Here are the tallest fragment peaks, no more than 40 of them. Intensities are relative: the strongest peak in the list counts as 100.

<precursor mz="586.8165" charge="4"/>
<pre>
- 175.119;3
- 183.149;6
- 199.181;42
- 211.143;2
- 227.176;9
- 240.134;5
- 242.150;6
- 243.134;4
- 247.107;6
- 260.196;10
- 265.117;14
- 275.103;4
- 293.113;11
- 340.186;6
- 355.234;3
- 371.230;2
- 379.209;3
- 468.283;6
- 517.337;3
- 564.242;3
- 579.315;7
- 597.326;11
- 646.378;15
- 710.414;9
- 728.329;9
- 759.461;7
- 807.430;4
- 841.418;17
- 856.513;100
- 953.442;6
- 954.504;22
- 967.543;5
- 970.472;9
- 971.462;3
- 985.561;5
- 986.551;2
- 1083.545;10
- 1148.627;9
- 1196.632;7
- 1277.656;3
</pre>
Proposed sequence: LLQLHSDFIEYEPIEKEIK [secure]
Precursor error: +0.3 ppm; Order taken from the database: L4-D7, K16-E17, I18-K19
Fragment annotation: 183.149 = int PI-CO | 199.181 = a(2) | 211.143 = int PI | 227.176 = b(2) | 242.150 = int LQ | 243.134 = int IE | 260.196 = y(2) | 265.117 = int EY-CO | 275.103 = int EY-H2O | 293.113 = int EY | 340.186 = int EPI | 355.234 = b(3) | 371.230 = y(3)-H2O | 379.209 = int QLH | 468.283 = int PIEK | 517.337 = y(4) | 597.326 = int PIEKE | 646.378 = y(5) | 759.461 = y(6) | 807.430 = b(7) | 841.418 = b(14)-NH3^2 | 856.513 = y(7) | 954.504 = b(8) | 967.543 = y(8)-H2O | 985.561 = y(8) | 1148.627 = y(9) | 1196.632 = b(10) | 1277.656 = y(10)

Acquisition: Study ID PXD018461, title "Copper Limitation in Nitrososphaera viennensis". The sample under study is from Nitrososphaera viennensis EN76. Sample conditions: strain: EN76; material: cells; treatment: copper limitation (TETA chelator); time: 13 days; extract: TRIzol protein extract. The protein sample was treated with trypsin for digestion. Instrument | Q Exactive Plus. Fragment peaks have been charge-reduced to 1+ wherever their charge could be determined.